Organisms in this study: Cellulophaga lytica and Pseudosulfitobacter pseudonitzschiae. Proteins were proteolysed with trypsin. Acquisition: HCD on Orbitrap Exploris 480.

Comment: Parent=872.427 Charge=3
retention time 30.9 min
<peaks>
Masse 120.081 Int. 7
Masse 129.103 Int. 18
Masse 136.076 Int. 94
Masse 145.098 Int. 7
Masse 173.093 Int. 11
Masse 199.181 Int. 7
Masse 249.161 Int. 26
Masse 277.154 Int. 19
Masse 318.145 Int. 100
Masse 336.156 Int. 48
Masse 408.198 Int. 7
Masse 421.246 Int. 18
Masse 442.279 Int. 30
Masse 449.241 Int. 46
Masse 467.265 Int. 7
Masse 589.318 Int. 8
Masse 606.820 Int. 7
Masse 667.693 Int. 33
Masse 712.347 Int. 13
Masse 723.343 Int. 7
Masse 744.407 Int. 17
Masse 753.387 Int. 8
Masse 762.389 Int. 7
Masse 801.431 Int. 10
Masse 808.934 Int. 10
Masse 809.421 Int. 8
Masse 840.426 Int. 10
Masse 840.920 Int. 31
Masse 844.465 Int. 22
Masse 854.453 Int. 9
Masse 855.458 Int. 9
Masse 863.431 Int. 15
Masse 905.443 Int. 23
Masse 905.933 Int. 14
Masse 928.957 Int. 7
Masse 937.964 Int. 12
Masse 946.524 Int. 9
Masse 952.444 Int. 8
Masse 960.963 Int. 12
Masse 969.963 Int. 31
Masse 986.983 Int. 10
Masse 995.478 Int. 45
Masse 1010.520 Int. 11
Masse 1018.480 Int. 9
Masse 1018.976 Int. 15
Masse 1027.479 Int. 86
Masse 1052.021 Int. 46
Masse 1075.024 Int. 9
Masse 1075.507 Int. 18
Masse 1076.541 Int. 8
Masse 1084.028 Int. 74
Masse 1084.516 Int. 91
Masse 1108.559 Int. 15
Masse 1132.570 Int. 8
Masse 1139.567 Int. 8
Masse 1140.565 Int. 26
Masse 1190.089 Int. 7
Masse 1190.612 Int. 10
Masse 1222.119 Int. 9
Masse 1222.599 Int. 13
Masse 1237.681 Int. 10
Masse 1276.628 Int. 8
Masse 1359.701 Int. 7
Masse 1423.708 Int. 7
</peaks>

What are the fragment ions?
442.279 y4, 589.318 y5, 840.426 y7, 1010.520 y9, 1139.567 y10, 1276.628 y11, 1423.708 y12, 712.347 y12(2+), 840.920 y15(2+), 905.443 y16(2+), 969.963 y17(2+), 1027.479 y18(2+), 1084.028 y19(2+), 1140.565 y20(2+), 173.093 b2, 336.156 b3, 449.241 b4, 946.524 y9-CH4SO, 1359.701 y12-CH4SO, 937.964 y17-CH4SO(2+), 960.963 y17-H2O(2+), 995.478 y18-CH4SO(2+), 1018.480 y18-H2O(2+), 1018.976 y18-NH3(2+), 1052.021 y19-CH4SO(2+), 1075.024 y19-H2O(2+), 1108.559 y20-CH4SO(2+), 318.145 b3-H2O, 1075.507 b10-H2O, 145.098 a2, 421.246 a4, 249.161 YL-CO internal, 277.154 YL internal, 120.081 imm(F), 136.076 imm(Y)

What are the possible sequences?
{"ATYLIDEEGTVFHEGINHM[Oxidation]PLGR": "near certain"}